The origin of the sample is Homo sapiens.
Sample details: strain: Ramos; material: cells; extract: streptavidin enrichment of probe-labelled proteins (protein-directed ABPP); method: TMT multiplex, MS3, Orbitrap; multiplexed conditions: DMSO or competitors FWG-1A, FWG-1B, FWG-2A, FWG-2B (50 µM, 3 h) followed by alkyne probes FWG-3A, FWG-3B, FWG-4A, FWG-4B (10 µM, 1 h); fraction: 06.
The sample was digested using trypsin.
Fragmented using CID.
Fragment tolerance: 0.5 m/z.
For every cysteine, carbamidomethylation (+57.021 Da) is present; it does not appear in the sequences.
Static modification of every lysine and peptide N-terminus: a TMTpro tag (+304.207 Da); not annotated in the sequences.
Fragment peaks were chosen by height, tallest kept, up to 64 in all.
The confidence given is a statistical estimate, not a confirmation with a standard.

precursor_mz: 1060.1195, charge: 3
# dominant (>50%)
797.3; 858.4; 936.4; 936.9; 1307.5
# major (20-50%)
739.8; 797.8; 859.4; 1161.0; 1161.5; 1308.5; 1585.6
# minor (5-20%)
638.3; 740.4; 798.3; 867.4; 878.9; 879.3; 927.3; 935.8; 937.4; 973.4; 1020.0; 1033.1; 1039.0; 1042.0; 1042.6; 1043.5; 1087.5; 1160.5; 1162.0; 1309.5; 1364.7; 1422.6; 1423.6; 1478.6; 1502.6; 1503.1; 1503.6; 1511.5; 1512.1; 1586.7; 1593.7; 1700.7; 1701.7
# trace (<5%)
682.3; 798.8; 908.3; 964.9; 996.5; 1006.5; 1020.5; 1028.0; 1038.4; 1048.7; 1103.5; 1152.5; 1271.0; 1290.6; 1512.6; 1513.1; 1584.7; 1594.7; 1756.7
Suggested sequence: RGAYGGGYGGYDDYN[Deamidated]GYNDGYGFGSDR
Estimated probability: 90%
Modified residues: deamidation on N15
Chemical formula: C133[13C]7H185N35[15N]2O49
Precursor error: +2.2 ppm
Explained intensity: 61%
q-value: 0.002
Source protein: Heterogeneous nuclear ribonucleoprotein H (HNRNPH1, P31943)
Residues: 233-259
Neutral mass: 3177.337 Da
Fragment annotation: 936.4 b15++; 1307.5 y12; 858.4 y8; 797.3 b13++; 1308.5 y12 iso1; 739.8 b12++; 1161.0 b19++; 859.4 y8 iso1; 1585.6 y14; 1422.6 y13; 1700.7 y15; 638.3 y6; 1586.7 y14 iso1; 1502.6 b26++; 878.9 b14++; 1087.5 y10; 973.4 y9; 1423.6 y13 iso1; 1701.7 y15 iso1; 1478.6 b12; 1593.7 b13; 964.9 b16++; 1271.0 b21++; 1594.7 b13 iso1; 1103.5 b18++; 1756.7 b14; 908.3 y16++; 682.3 b11++